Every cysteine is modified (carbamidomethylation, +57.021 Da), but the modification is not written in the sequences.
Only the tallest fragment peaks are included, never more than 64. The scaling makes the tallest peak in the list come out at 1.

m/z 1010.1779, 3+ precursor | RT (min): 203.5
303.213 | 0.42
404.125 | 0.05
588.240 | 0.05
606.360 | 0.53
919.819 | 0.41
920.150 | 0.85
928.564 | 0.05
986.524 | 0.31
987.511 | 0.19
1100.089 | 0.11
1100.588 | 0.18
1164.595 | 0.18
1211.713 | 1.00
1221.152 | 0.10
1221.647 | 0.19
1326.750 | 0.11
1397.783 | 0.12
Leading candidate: IACNELENLGDTSTLADPSVVQGLIDKR - 90%
PTMs: only the fixed ones | Molecular formula: C127H214N36O47S | Monoisotopic mass: 3027.5183 Da | Error: -2.1 ppm | Cleavages seen: 9 of 27 | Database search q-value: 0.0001 | Source protein: Acetyl-coenzyme A synthetase 2 (acsA2, Q88DW6) | Species: Pseudomonas putida | Order taken from the database: I1-E5, N8-L9, G10-L15, P18-V20, V21-D26, K27-R28
Fragment matches:
303.213 | 0.42 y2
404.125 | 0.05 int CNE
588.240 | 0.05 b5
606.360 | 0.53 y11^2
919.819 | 0.41 none
920.150 | 0.85 none
928.564 | 0.05 y8
986.524 | 0.31 y19^2
987.511 | 0.19 none
1100.089 | 0.11 y21^2
1100.588 | 0.18 y21^2 M+1
1164.595 | 0.18 y22^2
1211.713 | 1.00 y11
1221.152 | 0.10 y23^2
1221.647 | 0.19 y23^2 M+1
1326.750 | 0.11 y12
1397.783 | 0.12 y13

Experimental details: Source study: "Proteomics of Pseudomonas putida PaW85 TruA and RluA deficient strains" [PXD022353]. Material from Pseudomonas putida KT2440 was analysed. The proteins underwent trypsin digestion. These spectra were measured on LTQ Orbitrap XL.